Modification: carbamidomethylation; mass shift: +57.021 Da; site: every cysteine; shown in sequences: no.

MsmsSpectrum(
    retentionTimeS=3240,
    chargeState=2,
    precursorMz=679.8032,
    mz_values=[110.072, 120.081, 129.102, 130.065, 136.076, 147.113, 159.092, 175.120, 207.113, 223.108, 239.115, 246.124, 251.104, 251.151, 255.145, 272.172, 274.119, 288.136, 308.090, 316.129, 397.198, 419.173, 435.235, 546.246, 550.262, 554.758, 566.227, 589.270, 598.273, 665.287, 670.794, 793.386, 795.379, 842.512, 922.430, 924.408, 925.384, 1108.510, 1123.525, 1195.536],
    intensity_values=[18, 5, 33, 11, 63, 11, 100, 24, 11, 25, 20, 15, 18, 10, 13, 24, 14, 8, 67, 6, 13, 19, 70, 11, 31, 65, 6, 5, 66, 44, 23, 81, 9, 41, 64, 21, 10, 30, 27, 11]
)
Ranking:
- YSWEKDDYPR [firm, 99%]
PTMs: none
Mass error: -1.5 ppm
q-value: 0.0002
Measured neutral mass: 1357.592 Da
Stretches of unproven order: none
Fragment assignments: 136.076 imm(Y), 159.092 imm(W), 175.120 y1, 223.108 a2, 246.124 int. SW-CO, 251.104 b2, 255.145 y2-NH3, 272.172 y2, 274.119 int. SW, 288.136 int. WE-CO, 316.129 int. WE, 397.198 y6²⁺, 419.173 b3-H2O, 435.235 y3, 546.246 y8-NH3²⁺, 550.262 y4, 554.758 y8²⁺, 566.227 b4, 589.270 y9-H2O²⁺, 598.273 y9²⁺, 665.287 y5, 670.794 parent-H2O²⁺, 793.386 y6, 922.430 y7, 1108.510 y8, 1195.536 y9

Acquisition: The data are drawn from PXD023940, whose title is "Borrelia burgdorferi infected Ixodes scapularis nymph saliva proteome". The study identifies saliva proteins secreted by Ixodes scapularis nymph ticks, uninfected or infected with Borrelia burgdorferi, to find candidates linked to Lyme disease transmission. Saliva was collected non-invasively from unfed nymphs, from nymphs fed on rabbits every 12 h through 72 h, and from replete-fed nymphs. Each time point was analysed by LC-MS/MS in triplicate. Conditions of this sample: organism: Ixodes scapularis; material: saliva. The proteins had been digested by trypsin. Data were collected on Q Exactive.